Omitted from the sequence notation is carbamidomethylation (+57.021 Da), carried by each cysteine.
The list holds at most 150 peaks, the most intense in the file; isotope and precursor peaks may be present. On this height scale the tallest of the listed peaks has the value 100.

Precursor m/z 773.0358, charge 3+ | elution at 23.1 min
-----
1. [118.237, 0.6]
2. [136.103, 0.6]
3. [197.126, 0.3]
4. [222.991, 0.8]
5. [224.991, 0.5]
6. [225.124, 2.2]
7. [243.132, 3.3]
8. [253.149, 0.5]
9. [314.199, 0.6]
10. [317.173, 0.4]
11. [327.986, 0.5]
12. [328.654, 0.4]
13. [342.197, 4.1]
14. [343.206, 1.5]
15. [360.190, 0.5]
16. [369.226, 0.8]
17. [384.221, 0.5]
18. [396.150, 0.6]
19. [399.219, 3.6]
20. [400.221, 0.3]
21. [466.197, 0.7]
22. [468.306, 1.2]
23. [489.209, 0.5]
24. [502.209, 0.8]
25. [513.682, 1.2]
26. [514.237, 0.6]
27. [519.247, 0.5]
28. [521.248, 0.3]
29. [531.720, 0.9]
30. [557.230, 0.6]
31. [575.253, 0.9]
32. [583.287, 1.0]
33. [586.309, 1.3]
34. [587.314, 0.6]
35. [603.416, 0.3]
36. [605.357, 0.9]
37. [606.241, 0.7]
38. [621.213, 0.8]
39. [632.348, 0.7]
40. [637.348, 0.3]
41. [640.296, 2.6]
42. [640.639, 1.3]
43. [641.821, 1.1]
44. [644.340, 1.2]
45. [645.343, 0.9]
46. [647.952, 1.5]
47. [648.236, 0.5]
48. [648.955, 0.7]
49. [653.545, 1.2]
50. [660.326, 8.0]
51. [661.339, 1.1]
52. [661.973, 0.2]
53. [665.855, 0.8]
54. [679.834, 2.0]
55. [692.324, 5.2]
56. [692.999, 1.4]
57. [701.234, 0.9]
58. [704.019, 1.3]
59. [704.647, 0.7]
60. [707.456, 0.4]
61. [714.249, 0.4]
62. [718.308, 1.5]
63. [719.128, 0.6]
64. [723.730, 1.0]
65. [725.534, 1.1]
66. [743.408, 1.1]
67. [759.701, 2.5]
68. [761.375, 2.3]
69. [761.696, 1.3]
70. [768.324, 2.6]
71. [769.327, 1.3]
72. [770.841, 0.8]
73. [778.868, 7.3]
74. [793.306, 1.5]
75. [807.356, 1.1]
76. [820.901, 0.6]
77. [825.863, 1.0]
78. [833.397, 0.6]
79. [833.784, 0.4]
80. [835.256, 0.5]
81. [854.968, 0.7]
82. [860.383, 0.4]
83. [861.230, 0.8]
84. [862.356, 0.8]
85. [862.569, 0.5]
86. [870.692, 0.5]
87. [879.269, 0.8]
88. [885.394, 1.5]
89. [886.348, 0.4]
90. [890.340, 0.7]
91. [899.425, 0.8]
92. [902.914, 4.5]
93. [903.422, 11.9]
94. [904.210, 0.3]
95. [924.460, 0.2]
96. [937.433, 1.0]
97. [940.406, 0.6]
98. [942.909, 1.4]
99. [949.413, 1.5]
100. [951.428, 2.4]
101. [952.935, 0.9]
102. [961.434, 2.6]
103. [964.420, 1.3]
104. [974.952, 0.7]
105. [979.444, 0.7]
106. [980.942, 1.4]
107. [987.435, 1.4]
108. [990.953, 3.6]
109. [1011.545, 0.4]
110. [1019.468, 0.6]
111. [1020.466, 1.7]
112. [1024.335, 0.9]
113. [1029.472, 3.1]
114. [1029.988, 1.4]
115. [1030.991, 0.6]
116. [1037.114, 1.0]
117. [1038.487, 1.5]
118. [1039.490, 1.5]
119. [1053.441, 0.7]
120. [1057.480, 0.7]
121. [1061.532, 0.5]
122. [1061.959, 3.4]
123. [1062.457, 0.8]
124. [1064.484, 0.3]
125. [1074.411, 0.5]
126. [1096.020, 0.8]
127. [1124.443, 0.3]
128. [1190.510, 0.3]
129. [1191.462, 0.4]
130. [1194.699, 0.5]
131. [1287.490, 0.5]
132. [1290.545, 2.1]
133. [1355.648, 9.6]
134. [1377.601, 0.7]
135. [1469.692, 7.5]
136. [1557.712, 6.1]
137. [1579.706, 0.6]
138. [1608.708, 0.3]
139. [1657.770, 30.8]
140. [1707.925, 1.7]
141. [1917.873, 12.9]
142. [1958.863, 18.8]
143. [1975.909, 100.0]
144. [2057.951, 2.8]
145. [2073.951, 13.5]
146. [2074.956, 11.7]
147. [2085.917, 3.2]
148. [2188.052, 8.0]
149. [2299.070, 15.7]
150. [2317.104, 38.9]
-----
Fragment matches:
| m/z | ion |
|---|---|
| 369.226 | y3 |
| 605.357 | y5 |
| 1355.648 | y12 |
| 1469.692 | y13 |
| 778.868 | y14++ |
| 1657.770 | y15 |
| 902.914 | y16++ |
| 1975.909 | y18 |
| 692.324 | y19+++ |
| 2188.052 | y20 |
| 243.132 | b2 |
| 342.197 | b3 |
| 399.219 | b4 |
| 660.326 | b6 |
| 761.375 | b7 |
| 1019.468 | b10 |
| 974.952 | b18++ |
| 924.460 | y8-NH3 |
| 951.428 | y17-NH3++ |
| 1958.863 | y18-NH3 |
| 979.444 | y18-H2O++ |
| 2057.951 | y19-NH3 |
| 1029.472 | y19-NH3++ |
| 225.124 | b2-H2O |
| 1557.712 | b15-H2O |
| 314.199 | a3 |
| 2317.104 | precursor |
| 197.126 | int VP |
| 384.221 | int LVGN |
| 400.221 | b4 M+1 |
Likeliest peptide: [+42.0106]-SLVGNFTSNGDNQAQHHVPPR, probability 90%
Monoisotopic mass: 2316.0996 Da | Precursor error: -6.0 ppm | Intensity explained: 61% | Protein match: ABC transporter domain-containing protein (PDIGIT_LOCUS3732, A0A9W4U8C4) | Taxon: Periconia digitata | Neutral mass: 2316.086 Da

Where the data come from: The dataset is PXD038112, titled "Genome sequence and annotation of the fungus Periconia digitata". Sample: Periconia digitata. Experimental condition: strain: Y3 (CNCM I-4278); material: mycelium. Cleavage enzyme: trypsin. MS used: timsTOF Pro.